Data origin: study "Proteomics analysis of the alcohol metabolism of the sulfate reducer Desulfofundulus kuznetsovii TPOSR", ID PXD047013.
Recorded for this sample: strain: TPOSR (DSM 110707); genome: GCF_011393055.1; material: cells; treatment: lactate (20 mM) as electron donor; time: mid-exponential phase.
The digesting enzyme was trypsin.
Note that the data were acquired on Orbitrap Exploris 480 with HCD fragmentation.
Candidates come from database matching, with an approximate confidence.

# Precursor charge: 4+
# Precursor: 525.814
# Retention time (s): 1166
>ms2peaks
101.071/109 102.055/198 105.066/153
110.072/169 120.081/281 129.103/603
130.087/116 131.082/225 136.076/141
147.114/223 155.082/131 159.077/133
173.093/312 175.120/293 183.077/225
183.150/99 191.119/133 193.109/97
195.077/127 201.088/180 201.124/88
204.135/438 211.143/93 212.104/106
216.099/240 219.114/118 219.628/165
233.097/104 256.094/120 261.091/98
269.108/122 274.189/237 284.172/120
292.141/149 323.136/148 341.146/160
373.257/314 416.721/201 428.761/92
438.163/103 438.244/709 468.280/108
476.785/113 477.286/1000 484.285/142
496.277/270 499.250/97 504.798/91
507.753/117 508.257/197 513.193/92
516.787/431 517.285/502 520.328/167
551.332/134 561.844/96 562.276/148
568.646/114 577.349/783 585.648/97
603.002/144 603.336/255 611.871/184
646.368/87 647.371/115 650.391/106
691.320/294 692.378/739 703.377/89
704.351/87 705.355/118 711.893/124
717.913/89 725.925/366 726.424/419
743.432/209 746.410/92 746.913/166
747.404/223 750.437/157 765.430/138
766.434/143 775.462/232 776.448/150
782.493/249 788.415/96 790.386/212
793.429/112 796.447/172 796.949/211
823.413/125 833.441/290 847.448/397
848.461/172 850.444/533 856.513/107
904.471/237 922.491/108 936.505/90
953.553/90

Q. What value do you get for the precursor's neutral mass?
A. 2099.227 Da = 4 × (m/z − 1.00728).

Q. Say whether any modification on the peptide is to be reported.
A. Modifications to report: none.

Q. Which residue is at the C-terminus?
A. Lysine, K.

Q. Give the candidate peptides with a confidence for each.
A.
* KVRPGQKVDITLDVLPGHK (near certain)

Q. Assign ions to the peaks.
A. 101.071 [immonium Q], 110.072 [immonium H], 129.103 [y1-H2O+], 130.087 [y1-NH3+], 147.114 [y1+], 211.143 [b2-NH3+], 219.628 [y4++], 284.172 [y2+], 438.244 [y4+], 484.285 [b13+++], 504.798 [b9++], 520.328 [b5-H2O+], 551.332 [y5+], 611.871 [b11++], 650.391 [y6+], 717.913 [y13++], 725.925 [b13++], 726.424 [b13++ M+1], 747.404 [y7-H2O+], 765.430 [y7+], 775.462 [b14++]
Looks chimeric with: EAGTDGFVVR, 2+, precursor 525.77. Ions: 175.120 [y1+], 201.088 [b2+], 274.189 [y2+], 373.257 [y3+], 577.349 [y5+], 692.378 [y6+], 850.444 [y8+]